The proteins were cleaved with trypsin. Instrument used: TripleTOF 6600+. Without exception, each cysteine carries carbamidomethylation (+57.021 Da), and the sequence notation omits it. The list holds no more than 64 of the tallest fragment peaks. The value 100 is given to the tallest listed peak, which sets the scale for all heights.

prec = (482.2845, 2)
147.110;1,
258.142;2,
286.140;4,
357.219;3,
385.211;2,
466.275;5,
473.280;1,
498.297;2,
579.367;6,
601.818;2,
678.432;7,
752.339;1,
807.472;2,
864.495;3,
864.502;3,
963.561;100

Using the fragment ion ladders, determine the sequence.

The precursor sits at m/z 482.2845 with charge 2+, so the neutral mass is 962.554 Da.

For the y series, read from the C-terminus and start from water plus a proton (19.018):
y(n) 466.275: +447.257 = an unresolved gap
y(n) 579.367: +113.092 = L/I
y(n) 678.432: +99.065 = V
y(n) 807.472: +129.040 = E
y(n) 864.495: +57.023 = G
Last y ion to MH+: 99.07 = V

Beginning at a proton (1.007), read the b ions from the N-terminus:
b(n) 286.140: +285.133 = a gap that could be E + R, or V + W
b(n) 385.211: +99.071 = V
b(n) 498.297: +113.086 = L/I
Remainder from the last b ion to MH+ minus water: 447.25 = an unresolved gap

From these steps alone: VGEVL<gap 447.257>. L = Leu or Ile.

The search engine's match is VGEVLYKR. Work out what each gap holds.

Gap 447.257 -> YKR (447.259)
Calculated mass 962.555 Da; observed 962.554 Da.

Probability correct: 99%
Fragment ions:
precursor 963.561
y5 678.432
y4 579.367
y3 466.275
b3 286.140
y7 864.495
b5 498.297
y6 807.472
a3 258.142
b4 385.211
precursor-H2O++ 473.280